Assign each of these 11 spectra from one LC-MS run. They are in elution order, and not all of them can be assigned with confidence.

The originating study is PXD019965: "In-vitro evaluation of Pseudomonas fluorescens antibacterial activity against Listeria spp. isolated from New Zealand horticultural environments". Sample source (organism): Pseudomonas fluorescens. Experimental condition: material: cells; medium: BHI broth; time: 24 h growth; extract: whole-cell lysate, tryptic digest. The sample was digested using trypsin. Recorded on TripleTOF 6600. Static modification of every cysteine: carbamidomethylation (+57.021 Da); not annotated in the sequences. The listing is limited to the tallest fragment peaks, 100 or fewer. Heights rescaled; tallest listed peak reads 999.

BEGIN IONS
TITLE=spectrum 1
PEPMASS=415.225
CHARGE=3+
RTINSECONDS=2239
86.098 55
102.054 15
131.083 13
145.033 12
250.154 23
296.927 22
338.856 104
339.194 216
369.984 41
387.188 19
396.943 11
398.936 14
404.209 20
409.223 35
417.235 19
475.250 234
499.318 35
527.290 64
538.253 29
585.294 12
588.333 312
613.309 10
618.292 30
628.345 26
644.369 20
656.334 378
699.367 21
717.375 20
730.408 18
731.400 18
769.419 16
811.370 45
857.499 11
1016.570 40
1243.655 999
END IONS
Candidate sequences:
1) AARDLELAQEK, probability 90%
Calculated mass: 1242.6568 Da
Bond coverage: 4 of 10
Measured neutral mass: 1242.653 Da
Order not fixed by the main ion series: A1-L5, Q9-K11
Assigned peaks:
- 86.098: Imm-L/I
- 102.054: Imm-E
- 387.188: y3-17
- 404.209: y3
- 409.223: precursor-18^3
- 475.250: y4
- 527.290: b5
- 588.333: y5
- 656.334: b6
- 699.367: y6-18
- 717.375: y6
- 769.419: b7
- 1243.655: precursor

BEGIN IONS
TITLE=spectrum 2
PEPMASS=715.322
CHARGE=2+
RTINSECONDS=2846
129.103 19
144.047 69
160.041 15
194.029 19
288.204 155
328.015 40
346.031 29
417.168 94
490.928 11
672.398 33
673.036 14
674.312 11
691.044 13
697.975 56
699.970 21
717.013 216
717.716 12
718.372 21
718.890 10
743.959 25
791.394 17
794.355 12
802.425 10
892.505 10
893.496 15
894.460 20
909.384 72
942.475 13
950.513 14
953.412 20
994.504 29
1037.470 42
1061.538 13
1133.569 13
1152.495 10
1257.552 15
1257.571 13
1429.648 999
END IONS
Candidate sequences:
1) TAGYKDAMDAAGMK, probability 90%
Calculated mass: 1428.6377 Da
Bond coverage: 6 of 13
Measured neutral mass: 1428.629 Da
Order not fixed by the main ion series: T1-A2, G3-Y4, A7-D9, A10-G12, M13-K14
Assigned peaks:
- 129.103: y1-18
- 794.355: y8
- 909.384: y9
- 953.412: b9
- 1037.470: y10
- 1152.495: b12
- 1257.552: y12
- 1429.648: precursor

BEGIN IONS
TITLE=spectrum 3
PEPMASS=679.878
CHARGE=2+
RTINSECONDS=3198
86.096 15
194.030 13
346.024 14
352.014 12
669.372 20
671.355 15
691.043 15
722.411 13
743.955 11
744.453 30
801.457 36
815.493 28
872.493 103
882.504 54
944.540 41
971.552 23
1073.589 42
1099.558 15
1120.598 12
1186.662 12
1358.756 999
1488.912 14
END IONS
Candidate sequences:
1) ATLEEAGAKVELK, probability 90%
Calculated mass: 1357.7453 Da
Bond coverage: 6 of 12
Measured neutral mass: 1357.741 Da
Order not fixed by the main ion series: A1-T2, G7-E11, L12-K13
Assigned peaks:
- 86.096: Imm-L/I
- 671.355: precursor-17^2
- 744.453: y7
- 815.493: y8
- 944.540: y9
- 1073.589: y10
- 1099.558: b11
- 1186.662: y11

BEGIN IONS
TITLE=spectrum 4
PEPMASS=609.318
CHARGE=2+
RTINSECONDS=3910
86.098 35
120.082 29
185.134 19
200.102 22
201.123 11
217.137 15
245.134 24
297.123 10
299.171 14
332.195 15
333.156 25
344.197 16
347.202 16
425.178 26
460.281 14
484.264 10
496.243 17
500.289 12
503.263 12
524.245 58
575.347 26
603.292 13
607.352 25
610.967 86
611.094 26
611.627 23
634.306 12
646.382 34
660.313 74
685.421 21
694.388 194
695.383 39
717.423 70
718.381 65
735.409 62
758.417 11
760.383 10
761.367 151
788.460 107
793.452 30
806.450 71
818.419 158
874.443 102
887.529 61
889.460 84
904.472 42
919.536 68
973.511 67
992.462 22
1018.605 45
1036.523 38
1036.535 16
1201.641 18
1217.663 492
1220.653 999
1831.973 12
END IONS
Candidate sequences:
1) MLVITGPNMGGK, probability 90%
Calculated mass: 1216.6308 Da
Bond coverage: 5 of 11
Measured neutral mass: 1216.621 Da
Order not fixed by the main ion series: M1-L2, P7-K12
Assigned peaks:
- 86.098: Imm-L/I
- 217.137: a2
- 245.134: b2
- 344.197: b3
- 603.292: y6
- 660.313: y7
- 694.388: b7-18
- 761.367: y8
- 874.443: y9
- 973.511: y10
Another precursor seems to contribute: AQVIAGLVYQR, charge 2, m/z 609.35; its peaks: b2 200.102, b3 299.171, y7 806.450, y8 919.536, y9 1018.605

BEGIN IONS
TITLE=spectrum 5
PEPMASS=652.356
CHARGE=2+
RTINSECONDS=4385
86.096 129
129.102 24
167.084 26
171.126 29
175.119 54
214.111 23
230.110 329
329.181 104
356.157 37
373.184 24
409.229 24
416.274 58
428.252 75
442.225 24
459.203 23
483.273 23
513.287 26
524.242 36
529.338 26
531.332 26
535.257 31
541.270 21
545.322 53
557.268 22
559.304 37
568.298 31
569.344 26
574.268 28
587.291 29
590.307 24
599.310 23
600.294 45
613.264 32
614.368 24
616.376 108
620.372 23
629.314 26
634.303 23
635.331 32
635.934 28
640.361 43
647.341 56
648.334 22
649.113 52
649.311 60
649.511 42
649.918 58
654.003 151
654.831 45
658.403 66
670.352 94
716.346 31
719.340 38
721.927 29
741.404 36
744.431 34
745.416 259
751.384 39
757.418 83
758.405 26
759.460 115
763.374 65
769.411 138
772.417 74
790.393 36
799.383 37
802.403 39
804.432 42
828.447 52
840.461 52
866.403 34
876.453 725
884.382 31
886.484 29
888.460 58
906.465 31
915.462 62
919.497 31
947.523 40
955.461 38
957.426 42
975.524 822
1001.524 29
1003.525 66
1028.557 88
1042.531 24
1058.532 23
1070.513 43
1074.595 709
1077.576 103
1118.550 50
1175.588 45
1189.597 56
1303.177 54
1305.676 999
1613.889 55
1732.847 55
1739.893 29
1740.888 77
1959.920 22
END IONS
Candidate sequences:
1) TQVVMESLLQR, probability 99%
Calculated mass: 1302.6966 Da
Bond coverage: 9 of 10
Measured neutral mass: 1302.697 Da
Order not fixed by the main ion series: T1-Q2
Assigned peaks:
- 86.096: Imm-L/I
- 175.119: y1
- 230.110: b2
- 329.181: b3
- 428.252: b4
- 529.338: y4
- 541.270: b5-18
- 616.376: y5
- 745.416: y6
- 876.453: y7
- 888.460: b8
- 975.524: y8
- 1001.524: b9
- 1074.595: y9
Another precursor seems to contribute: IERAEAVADDETLDGLIK, charge 3, m/z 653.34; its peaks: b5 599.310, b6 670.352, y7 759.460, y9 1003.525, b10 1070.513, y10 1118.550, y11 1189.597

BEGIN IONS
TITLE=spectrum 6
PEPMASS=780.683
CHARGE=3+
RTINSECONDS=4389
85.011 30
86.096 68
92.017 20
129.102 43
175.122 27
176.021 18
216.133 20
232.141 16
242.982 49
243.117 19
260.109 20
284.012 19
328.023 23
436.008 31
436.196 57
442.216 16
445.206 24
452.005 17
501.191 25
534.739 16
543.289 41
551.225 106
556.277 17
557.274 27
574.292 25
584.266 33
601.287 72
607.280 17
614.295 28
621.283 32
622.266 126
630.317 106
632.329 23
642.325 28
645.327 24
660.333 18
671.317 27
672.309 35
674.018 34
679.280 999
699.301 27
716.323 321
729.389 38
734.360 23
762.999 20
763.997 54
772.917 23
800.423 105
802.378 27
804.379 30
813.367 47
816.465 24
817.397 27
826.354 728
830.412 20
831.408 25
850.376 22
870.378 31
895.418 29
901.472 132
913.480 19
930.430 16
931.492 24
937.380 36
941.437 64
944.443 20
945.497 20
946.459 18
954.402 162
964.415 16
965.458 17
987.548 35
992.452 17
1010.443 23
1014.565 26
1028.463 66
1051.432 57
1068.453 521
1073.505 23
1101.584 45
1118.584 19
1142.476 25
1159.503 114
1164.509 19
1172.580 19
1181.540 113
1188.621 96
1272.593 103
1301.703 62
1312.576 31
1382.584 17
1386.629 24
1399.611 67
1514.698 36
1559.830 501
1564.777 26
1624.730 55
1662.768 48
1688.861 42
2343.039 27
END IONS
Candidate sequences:
1) SKNNGVDPQSMIDQFGADTCR, probability 90%
Calculated mass: 2339.0270 Da
Bond coverage: 9 of 20
Measured neutral mass: 2339.027 Da
Order not fixed by the main ion series: S1-K2, N3-D7, P8-D13, T19-C20
Assigned peaks:
- 86.096: Imm-L/I
- 175.122: y1
- 216.133: b2
- 436.196: y3
- 551.225: y4
- 557.274: internal PQSMI
- 622.266: y5
- 679.280: y6
- 813.367: y14^2
- 826.354: y7
- 895.418: b17^2
- 937.380: y8-17
- 954.402: y8
- 1010.443: b10-17
- 1051.432: y9-18
- 1164.509: y10-18
- 1382.584: y12-18
- 1386.629: b13
- 1514.698: b14
Another precursor seems to contribute: MQLSSLTAVSPVDGR, charge 2, m/z 780.90; its peaks: y2 232.141, b2 260.109, y5 543.289, y7 729.389, y8 800.423, y9 901.472, b9 931.492, y10 1014.565, y12 1188.621, y13 1301.703

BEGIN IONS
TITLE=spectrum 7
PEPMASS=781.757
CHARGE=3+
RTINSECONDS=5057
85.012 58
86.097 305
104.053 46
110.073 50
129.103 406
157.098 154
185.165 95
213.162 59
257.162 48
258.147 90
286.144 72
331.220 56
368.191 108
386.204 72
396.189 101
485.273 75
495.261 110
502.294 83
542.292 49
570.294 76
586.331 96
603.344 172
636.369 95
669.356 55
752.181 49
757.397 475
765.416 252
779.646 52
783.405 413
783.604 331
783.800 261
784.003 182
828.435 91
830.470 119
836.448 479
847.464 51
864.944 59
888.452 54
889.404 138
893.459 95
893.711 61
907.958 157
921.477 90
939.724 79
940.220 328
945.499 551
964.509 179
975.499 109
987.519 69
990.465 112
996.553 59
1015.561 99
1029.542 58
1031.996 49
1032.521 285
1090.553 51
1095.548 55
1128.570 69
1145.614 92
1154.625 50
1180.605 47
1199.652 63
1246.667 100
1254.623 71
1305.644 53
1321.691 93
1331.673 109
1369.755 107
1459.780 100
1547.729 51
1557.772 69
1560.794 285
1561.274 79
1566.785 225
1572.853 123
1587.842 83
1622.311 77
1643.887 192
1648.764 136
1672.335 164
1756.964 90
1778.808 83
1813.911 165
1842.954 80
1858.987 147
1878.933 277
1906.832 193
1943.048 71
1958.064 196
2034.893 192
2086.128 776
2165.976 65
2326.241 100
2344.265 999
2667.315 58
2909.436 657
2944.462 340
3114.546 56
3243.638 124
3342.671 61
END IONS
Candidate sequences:
1) SGLGAVQNRLTTTVDNLTNIQK, probability 90%
Calculated mass: 2342.2554 Da
Bond coverage: 10 of 21
Measured neutral mass: 2342.249 Da
Order not fixed by the main ion series: S1-L3, G4-A5, Q7-L10, T13-V14, N16-L17, N19-K22
Assigned peaks:
- 86.097: Imm-L/I
- 129.103: y1-18
- 257.162: y2-18
- 258.147: b3
- 368.191: b5-18
- 386.204: b5
- 485.273: b6
- 502.294: y4
- 603.344: y5
- 757.397: b15^2
- 830.470: y7
- 921.477: b18^2
- 945.499: y8
- 996.553: b10
- 1090.553: b21-17^2
- 1128.570: y10-17
- 1145.614: y10
- 1246.667: y11
- 1858.987: y16
- 1958.064: y17
- 2086.128: y19
Another precursor seems to contribute: ATRLPAQYLANLGFAPTGAQQR, charge 3, m/z 782.09; its peaks: y8 828.435, y9 975.499, y10 1032.521, b11 1199.652, b13 1369.755

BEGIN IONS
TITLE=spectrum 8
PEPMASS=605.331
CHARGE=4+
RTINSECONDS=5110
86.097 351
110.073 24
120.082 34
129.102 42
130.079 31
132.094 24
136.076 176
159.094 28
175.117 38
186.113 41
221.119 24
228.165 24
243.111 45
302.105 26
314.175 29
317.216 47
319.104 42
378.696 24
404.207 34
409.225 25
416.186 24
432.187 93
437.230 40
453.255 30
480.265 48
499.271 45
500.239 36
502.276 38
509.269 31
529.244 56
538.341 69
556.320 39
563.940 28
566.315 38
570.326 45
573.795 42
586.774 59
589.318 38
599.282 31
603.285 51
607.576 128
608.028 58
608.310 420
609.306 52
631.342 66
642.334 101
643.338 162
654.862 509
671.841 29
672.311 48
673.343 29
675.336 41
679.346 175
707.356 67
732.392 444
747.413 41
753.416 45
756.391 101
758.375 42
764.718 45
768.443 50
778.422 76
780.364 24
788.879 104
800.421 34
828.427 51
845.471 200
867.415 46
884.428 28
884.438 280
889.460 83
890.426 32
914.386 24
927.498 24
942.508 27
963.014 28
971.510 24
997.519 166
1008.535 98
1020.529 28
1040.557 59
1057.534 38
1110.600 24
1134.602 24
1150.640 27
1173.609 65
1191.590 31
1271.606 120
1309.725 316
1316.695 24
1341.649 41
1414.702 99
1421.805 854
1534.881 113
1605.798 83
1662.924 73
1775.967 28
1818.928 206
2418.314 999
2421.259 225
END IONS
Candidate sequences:
1) NM[Oxidation]GLPINQLIVATNRNDILHR, probability 99%
Calculated mass: 2417.2961 Da
Bond coverage: 10 of 20
Measured neutral mass: 2417.295 Da
Order not fixed by the main ion series: N1-G3, V11-D17, I18-H20
Assigned peaks:
- 86.097: Imm-L/I
- 110.073: Imm-H
- 175.117: y1
- 319.104: b3
- 432.187: b4
- 453.255: y7-18^2
- 529.244: b5
- 538.341: y4
- 642.334: b6
- 654.862: y11^2
- 867.415: b8-17
- 884.428: b8
- 997.519: b9
- 1020.529: y8-17
- 1110.600: b10
- 1421.805: y12
- 1534.881: y13
- 1662.924: y14
- 2418.314: precursor

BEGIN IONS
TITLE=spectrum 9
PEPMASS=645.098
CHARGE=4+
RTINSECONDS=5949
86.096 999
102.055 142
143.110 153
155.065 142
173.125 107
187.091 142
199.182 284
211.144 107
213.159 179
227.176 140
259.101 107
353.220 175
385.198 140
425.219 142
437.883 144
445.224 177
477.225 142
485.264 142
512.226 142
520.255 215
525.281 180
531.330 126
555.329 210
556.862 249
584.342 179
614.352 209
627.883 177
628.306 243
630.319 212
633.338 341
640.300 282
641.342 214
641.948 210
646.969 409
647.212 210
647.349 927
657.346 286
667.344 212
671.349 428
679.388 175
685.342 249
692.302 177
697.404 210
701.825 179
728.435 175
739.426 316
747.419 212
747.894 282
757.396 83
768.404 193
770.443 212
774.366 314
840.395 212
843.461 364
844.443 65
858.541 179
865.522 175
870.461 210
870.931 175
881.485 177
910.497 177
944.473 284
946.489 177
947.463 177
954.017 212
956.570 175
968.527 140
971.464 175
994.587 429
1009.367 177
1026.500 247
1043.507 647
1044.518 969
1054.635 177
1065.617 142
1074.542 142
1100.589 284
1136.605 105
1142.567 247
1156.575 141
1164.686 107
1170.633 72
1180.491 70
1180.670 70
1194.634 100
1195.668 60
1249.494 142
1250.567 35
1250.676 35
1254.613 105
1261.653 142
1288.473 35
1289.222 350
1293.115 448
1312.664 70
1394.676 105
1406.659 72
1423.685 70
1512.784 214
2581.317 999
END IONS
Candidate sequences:
1) ILDDTLPLLAEAGIVPTENPDKSR, probability 90%
Calculated mass: 2576.3697 Da
Bond coverage: 9 of 23
Measured neutral mass: 2576.363 Da
Order not fixed by the main ion series: D3-L6, E11-A12, G13-I14, P16-R24
Assigned peaks:
- 86.096: Imm-L/I
- 102.055: Imm-E
- 199.182: a2
- 227.176: b2
- 671.349: b6
- 747.894: y14-18^2
- 768.404: b7
- 881.485: b8
- 954.017: y18^2
- 994.587: b9
- 1026.500: y9-17
- 1043.507: y9
- 1065.617: b10
- 1142.567: y10
- 1312.664: y12
- 1512.784: y14

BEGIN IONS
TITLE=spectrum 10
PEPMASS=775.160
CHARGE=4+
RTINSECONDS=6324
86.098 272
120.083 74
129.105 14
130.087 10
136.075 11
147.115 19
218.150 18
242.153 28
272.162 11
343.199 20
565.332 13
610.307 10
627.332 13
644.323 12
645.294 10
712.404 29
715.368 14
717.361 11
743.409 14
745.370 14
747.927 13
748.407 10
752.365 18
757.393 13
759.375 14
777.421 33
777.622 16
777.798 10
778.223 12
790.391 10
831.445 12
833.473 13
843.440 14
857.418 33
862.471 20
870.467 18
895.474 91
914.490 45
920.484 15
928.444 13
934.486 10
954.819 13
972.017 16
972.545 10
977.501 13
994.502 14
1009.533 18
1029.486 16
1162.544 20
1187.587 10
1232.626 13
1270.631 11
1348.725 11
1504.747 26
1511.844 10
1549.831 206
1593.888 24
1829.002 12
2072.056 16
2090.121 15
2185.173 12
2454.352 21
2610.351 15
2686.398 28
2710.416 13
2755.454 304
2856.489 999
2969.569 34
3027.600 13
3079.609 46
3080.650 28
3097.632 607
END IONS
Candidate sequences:
1) AGLTADDLRIEDYAVAYLREPTVLSFAK, probability 99%
Calculated mass: 3096.6132 Da
Bond coverage: 17 of 27
Measured neutral mass: 3096.611 Da
Order not fixed by the main ion series: L8-R9, Y17-V23, L24-F26
Assigned peaks:
- 86.098: Imm-L/I
- 120.083: Imm-F
- 129.105: y1-18
- 130.087: y1-17
- 136.075: Imm-Y
- 147.115: y1
- 218.150: y2
- 242.153: b3
- 272.162: internal GLT
- 343.199: b4
- 565.332: y5
- 712.404: y12^2
- 717.361: b13^2
- 747.927: y13^2
- 895.474: y23^3
- 914.490: y16^2
- 972.017: y17^2
- 1009.533: y27^3
- 1270.631: b12
- 1504.747: b14
- 1593.888: y14
- 2072.056: y18
- 2185.173: y19
- 2454.352: y21
- 2755.454: y24
- 2856.489: y25
- 2969.569: y26
- 3097.632: precursor

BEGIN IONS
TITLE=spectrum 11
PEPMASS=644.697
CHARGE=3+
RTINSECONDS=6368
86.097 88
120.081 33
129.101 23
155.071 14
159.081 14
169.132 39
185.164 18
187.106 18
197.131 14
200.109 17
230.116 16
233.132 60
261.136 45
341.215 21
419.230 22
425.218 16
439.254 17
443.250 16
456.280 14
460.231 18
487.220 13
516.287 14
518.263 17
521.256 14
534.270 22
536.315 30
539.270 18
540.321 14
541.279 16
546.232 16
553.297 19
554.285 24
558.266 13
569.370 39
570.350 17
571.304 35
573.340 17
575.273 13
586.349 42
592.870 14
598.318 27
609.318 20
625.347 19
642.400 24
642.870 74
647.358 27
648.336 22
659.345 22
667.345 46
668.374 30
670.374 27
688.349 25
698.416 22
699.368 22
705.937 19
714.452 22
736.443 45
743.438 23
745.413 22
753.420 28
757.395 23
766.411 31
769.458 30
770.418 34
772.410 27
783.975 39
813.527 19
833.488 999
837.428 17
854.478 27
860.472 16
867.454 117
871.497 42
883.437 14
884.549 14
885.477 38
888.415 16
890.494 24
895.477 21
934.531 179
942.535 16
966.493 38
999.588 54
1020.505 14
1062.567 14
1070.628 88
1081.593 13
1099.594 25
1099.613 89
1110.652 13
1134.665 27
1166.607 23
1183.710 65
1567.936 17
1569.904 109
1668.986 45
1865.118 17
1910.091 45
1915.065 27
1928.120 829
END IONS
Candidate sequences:
1) QTLLDVQSLTPSLFTLR, probability 50%
2) QTLIDVQSLTPSLFTLR, probability 50%
The I/L forms fit the peaks equally well.
Measured neutral mass: 1931.069 Da
Assigned peaks, taking the likeliest candidate:
- 86.097: Imm-L/I
- 120.081: Imm-F
- 230.116: b2
- 439.254: b4-17
- 443.250: internal TLLD
- 456.280: b4
- 536.315: y4
- 553.297: b5-18
- 554.285: b5-17
- 571.304: b5
- 670.374: b6
- 736.443: y6
- 833.488: y7
- 867.454: b8-18
- 885.477: b8
- 934.531: y8
- 1081.593: b10-18
- 1099.594: b10
- 1134.665: y10